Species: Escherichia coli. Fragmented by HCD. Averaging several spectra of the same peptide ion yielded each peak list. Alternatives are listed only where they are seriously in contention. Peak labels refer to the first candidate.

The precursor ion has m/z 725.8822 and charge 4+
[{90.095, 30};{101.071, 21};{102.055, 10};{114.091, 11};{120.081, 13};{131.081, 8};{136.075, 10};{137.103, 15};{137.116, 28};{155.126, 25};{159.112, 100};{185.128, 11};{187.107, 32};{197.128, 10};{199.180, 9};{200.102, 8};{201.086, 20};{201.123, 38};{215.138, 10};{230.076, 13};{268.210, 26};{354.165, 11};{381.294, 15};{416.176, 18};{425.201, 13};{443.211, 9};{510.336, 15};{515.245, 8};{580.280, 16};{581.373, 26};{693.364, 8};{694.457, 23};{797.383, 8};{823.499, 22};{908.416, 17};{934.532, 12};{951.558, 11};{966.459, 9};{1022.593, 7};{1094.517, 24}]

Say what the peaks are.
ion	m/z
y1	155.126
y2	268.210
y3	381.294
y4	510.336
y5	581.373
y6	694.457
y7	823.499
y8	951.558
y9	1022.593
b2	187.107
b4	416.176
b5	515.245
b9	966.459
b10	1094.517
y1-H2O	137.116
y8-NH3	934.532
a2	159.112
int LA	185.128
int AQ	200.102
int AE	201.086
int ND	230.076
int ELAE	443.211
Imm-Q	101.071
Imm-E	102.055

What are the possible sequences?
SVNDVK[+8.0142]ADEQILDIGDASAQELAEILK[+8.0142]
P(correct): 99%

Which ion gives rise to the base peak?
Peak at m/z 159.112, assigned a2: the first 2 residues (SV), charge 1+, minus CO.

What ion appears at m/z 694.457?
At m/z 694.457 the ion is y6, which denotes the last 6 residues (LAEILK), charge 1+.

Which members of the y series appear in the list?
y1, y2, y3, y4, y5, y6, y7, y8 and y9.